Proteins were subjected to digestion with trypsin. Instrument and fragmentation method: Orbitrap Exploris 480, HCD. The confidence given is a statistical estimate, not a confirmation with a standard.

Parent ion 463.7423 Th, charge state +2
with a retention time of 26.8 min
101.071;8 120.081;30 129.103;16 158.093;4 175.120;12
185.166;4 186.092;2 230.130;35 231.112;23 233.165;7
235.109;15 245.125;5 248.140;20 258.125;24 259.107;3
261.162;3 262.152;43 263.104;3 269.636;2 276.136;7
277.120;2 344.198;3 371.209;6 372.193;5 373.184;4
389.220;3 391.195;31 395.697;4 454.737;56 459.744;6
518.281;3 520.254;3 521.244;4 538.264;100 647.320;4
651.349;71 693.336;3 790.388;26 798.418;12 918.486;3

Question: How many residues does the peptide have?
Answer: Number of residues: 7.

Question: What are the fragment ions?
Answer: 101.071 a1, 120.081 imm(F), 158.093 y1-NH3, 175.120 y1, 233.165 FI-CO internal, 245.125 y2-NH3, 248.140 a2, 258.125 b2-H2O, 259.107 b2-NH3, 261.162 FI internal, 262.152 y2, 269.636 y4^2, 276.136 b2, 277.120 FE internal, 371.209 b3-H2O, 372.193 b3-NH3, 373.184 y3-H2O, 389.220 b3, 391.195 y3, 454.737 parent-H2O^2, 518.281 b4-H2O, 520.254 y4-H2O, 538.264 y4, 647.320 b5-H2O, 651.349 y5, 798.418 y6

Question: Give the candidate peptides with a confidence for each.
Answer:
* QFIFESR (prob. 99%)

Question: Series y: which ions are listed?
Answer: y1, y2, y3, y4, y5 and y6.

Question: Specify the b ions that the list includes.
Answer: b2 and b3.

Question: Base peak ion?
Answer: The peak at m/z 538.264 belongs to y4, i.e. the last 4 residues (FESR), charge 1+.